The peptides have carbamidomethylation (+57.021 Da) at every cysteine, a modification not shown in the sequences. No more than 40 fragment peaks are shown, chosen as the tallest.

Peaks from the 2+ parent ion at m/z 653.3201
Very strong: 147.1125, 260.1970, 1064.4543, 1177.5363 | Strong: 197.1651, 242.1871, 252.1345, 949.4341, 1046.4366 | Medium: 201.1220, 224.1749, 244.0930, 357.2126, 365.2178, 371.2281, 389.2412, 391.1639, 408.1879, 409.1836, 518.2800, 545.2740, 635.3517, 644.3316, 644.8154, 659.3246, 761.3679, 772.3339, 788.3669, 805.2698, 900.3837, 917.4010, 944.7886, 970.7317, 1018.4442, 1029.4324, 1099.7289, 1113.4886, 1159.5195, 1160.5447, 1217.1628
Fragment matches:
| m/z | ion |
|---|---|
| 147.11 | y_1 +K |
| 260.20 | y_2 +I |
| 389.24 | y_3 +E |
| 518.28 | y_4 +E |
| 761.37 | y_6 +NE |
| 949.43 | y_8 +GM |
| 1064.45 | y_9 +D |
| 1177.54 | y_10 +L |
| 242.19 | b_2 +KL |
| 357.21 | b_3 +D |
| 545.27 | b_5 +GM |
| 659.32 | b_6 +N |
| 788.37 | b_7 +E |
| 917.40 | b_8 +E |
| 1046.44 | b_9 +E |
| 1159.52 | b_10 +I |
| 371.23 | y_3-18 |
| 224.17 | b_2-18 |
| 900.38 | b_8-17 |
| 1029.43 | b_9-17 |
| 1018.44 | a_9 |
| 644.82 | precursor-17^2 |
| 244.09 | internal-NE |
Putative IDs: {"KLDGMNEEEIK": "99%"}
Intensity explained: 78% | Cleavages seen: 9 of 10 | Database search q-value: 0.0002 | Precursor neutral mass: 1304.626 Da

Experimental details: Sample details: organism: Plasmodium falciparum. Protease used: trypsin. The technique used to fragment the peptides was HCD.